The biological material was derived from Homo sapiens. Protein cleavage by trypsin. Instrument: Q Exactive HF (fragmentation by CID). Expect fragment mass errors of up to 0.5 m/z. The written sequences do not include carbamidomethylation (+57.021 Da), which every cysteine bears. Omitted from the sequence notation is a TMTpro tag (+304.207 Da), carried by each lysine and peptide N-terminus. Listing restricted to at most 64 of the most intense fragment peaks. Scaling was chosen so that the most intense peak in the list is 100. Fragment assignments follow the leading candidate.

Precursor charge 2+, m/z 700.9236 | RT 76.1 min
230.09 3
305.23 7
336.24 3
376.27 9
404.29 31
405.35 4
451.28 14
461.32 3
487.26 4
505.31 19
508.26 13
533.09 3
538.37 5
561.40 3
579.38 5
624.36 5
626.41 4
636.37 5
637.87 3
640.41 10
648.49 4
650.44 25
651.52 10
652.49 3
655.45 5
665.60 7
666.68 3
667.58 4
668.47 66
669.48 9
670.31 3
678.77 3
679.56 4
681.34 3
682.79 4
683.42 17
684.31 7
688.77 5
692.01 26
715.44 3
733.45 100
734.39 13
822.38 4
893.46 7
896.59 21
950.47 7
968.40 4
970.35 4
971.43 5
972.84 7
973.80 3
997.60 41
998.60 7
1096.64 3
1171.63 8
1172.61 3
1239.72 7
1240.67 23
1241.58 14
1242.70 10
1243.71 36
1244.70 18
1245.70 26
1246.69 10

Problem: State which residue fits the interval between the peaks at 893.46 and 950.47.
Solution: For a gap of 57.01, the match is glycine (G), with residue mass 57.02.

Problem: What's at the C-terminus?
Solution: Lysine, K.

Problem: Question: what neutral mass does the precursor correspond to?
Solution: With 1.00728 as the proton mass, (m/z − 1.00728) × 2 = 1399.833 Da.

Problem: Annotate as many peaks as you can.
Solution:
451.28 y1
508.26 y2
579.38 y3
636.37 y4
733.45 y5
896.59 y6
997.60 y7
404.29 b1
505.31 b2
668.47 b3
822.38 b5
893.46 b6
950.47 b7
561.40 y3-H2O
715.44 y5-H2O
487.26 b2-H2O
650.44 b3-H2O
376.27 a1
640.41 a3
692.01 parent-H2O^2
405.35 b1 13C
651.52 b3-H2O 13C
669.48 b3 13C
734.39 y5 13C
998.60 y7 13C

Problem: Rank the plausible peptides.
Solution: VTYPGAGK (0.99)

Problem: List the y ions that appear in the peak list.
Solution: y1, y2, y3, y4, y5, y6 and y7.

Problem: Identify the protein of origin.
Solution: Nibrin (NBN, O60934), residues 691 to 698.

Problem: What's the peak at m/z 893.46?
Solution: m/z 893.46 is b6: the first 6 residues (VTYPGA), charge 1+.

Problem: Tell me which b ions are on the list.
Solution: b1, b2, b3, b5, b6 and b7.